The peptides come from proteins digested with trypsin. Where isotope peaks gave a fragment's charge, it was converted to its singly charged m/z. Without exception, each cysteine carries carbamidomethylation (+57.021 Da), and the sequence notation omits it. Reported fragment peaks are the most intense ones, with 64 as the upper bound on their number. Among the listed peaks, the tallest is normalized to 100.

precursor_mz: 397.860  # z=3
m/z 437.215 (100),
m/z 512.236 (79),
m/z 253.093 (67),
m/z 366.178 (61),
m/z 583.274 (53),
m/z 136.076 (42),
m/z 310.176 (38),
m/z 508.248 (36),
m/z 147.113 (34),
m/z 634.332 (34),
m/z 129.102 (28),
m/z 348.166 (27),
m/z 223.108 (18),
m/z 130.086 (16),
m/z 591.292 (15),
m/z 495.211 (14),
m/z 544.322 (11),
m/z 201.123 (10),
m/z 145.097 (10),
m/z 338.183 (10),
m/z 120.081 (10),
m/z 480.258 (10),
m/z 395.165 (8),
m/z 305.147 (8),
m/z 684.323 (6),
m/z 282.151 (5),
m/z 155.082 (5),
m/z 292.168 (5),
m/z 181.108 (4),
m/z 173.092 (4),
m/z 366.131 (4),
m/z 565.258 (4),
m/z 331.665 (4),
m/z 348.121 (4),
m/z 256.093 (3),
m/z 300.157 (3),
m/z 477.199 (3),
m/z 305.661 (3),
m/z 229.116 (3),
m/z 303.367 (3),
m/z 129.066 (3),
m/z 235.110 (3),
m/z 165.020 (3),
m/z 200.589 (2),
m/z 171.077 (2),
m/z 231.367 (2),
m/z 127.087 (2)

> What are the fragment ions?
129.10 y1-18
130.09 y1-17
136.08 immonium Y
145.10 AT-28 internal
147.11 y1
155.08 AT-18 internal
173.09 AT internal
201.12 DI-28 internal
229.12 DI internal
253.09 b2
292.17 y2-18
300.16 DIA internal
310.18 y2
331.67 b7-18^2+
338.18 a3
348.12 N(deam)SY-18 internal
348.17 b3-18
366.13 N(deam)SY internal
366.18 b3
437.22 b4
480.26 a5
495.21 y4-17
508.25 b5
512.24 y4
565.26 y5-18
583.27 y5
591.29 b6-18
684.32 y6

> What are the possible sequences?
HDIAATAN(deam)SYK
Match confidence: 90%
Not ruled out: none close

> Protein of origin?
Aconitate hydratase, mitochondrial (LOC113494725, A0A7E5VL02, Trichoplusia ni), residues 319 to 329.

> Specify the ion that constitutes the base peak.
Ion b4 is the peak at m/z 437.215: the first 4 residues (HDIA), charge 1+.

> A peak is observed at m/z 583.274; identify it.
For m/z 583.274, the assignment is y5: the last 5 residues (ANSYK), charge 1+.